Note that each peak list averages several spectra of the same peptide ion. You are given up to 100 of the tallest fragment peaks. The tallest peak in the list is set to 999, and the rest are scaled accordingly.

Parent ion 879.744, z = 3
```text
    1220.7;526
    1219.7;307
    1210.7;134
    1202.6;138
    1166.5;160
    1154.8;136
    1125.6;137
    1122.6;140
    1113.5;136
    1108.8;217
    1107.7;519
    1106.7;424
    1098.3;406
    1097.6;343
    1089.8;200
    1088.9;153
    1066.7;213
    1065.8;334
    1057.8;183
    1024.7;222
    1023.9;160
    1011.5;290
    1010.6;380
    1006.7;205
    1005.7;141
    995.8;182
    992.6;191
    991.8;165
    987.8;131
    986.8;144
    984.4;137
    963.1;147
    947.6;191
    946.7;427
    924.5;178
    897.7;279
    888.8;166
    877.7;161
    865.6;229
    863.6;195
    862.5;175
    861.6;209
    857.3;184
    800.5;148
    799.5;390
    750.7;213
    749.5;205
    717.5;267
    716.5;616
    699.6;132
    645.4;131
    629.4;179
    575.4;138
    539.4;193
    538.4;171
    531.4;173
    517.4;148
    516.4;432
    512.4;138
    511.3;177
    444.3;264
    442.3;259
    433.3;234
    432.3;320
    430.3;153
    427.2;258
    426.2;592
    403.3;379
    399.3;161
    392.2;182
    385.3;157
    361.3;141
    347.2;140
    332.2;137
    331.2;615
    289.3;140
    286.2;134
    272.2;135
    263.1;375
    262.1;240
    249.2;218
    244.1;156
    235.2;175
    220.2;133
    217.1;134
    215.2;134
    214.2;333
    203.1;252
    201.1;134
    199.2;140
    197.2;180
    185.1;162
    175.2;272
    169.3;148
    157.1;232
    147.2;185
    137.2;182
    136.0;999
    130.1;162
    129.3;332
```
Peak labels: 175.2 -> y1+ +R; 289.3 -> y2+ +N; 403.3 -> y3+ +N; 516.4 -> y4+ +I; 629.4 -> y5+ +L; 716.5 -> y6+ +S; 863.6 -> y7+ +M[Oxidation]; 432.3 -> y7++; 1010.6 -> y8+ +F; 1210.7 -> y10+ +SI; 897.7 -> y15++; 995.8 -> y17++ +PV; 1097.6 -> y19++ +FG; 203.1 -> b2+ +SD; 331.2 -> b3+ +Q; 444.3 -> b4+ +I; 272.2 -> y2-NH3+; 385.3 -> y3-H2O+; 1106.7 -> y9-NH3+; 185.1 -> b2-H2O+; 426.2 -> b4-H2O+; 517.4 -> y4+ isotope; 717.5 -> y6+ isotope; 1011.5 -> y8+ isotope
ID: SDQIFGPVHGNC[Carbamidomethyl]DSIFM[Oxidation]SLINNR (prob. 99%)
Modifications: carbamidomethylation on C12 and oxidation on M17
Chemical formula: C112H173N33O37S2
Backbone bonds with an ion: 14 of 22

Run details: The biological material was derived from Zea mays. The technique used to fragment the peptides was HCD. The fragment scans are low resolution (about ±0.5 m/z).